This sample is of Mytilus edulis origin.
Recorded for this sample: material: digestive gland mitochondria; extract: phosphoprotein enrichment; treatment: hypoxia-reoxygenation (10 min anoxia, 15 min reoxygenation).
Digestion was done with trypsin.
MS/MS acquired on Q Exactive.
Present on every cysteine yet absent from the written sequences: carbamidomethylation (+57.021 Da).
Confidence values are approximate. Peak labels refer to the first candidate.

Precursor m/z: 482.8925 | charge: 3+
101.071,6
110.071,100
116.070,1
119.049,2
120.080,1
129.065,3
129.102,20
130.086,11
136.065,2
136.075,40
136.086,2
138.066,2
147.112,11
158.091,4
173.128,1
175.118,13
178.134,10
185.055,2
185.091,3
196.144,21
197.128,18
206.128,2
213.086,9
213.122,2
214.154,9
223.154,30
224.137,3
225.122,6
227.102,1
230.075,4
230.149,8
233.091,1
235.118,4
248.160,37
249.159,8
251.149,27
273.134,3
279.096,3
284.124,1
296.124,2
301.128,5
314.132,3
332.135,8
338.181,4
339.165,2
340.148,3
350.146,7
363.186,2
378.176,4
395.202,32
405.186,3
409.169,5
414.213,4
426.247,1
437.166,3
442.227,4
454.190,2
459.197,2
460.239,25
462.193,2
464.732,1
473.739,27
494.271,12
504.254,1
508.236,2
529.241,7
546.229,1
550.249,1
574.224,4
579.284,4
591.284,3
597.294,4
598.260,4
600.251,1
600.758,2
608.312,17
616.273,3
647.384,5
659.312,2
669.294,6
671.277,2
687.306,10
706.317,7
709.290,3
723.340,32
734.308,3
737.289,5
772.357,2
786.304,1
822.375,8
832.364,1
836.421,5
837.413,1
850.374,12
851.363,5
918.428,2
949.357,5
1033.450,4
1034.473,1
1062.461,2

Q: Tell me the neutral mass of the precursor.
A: Neutral mass: 1445.656 Da; formula: (m/z − 1.00728) × 3.

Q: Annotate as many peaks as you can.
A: y_1+ +K at 147.112, y_2+ +T at 248.160, y_3+ +D at 363.186, y_4+ +P at 460.239, y_5+ +H at 597.294, y_8+ +SAY at 918.428, y_9+ +D at 1033.450, b_2+ +HL at 251.149, b_3+ +Y at 414.213, b_4+ +D at 529.241, b_5+ +S at 616.273, b_6+ +A at 687.306, b_7+ +Y at 850.374, b_10++ +HPD at 600.251, y_1-H2O+ at 129.102, y_1-NH3+ at 130.086, y_2-H2O+ at 230.149, y_2-NH3++ at 116.070, y_4-H2O+ at 442.227, y_5-H2O+ at 579.284, b_5-H2O+ at 598.260, b_6-H2O+ at 669.294, b_7-H2O+ at 832.364, a_2+ at 223.154, a_6+ at 659.312, a_7+ at 822.375, internal PD-CO at 185.091, internal PD at 213.086, internal HP at 235.118, internal YH-CO at 273.134, internal YD at 279.096, internal PDT-H2O at 296.124, internal YH at 301.128, internal PDT at 314.132, internal HPD at 350.146, internal YDSA at 437.166, internal SAYH at 459.197, immonium H at 110.071, immonium Y at 136.075, b_10++ isotope at 600.758

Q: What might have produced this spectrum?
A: HLYDSAYHPDTK (0.99)

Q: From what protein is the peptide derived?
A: Sidoreflexin (MEDL_59934, A0A8S3UQR7), residues 60 to 71.

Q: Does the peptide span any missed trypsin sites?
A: No, none.

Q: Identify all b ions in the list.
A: b2, b3, b4, b5, b6, b7 and b10.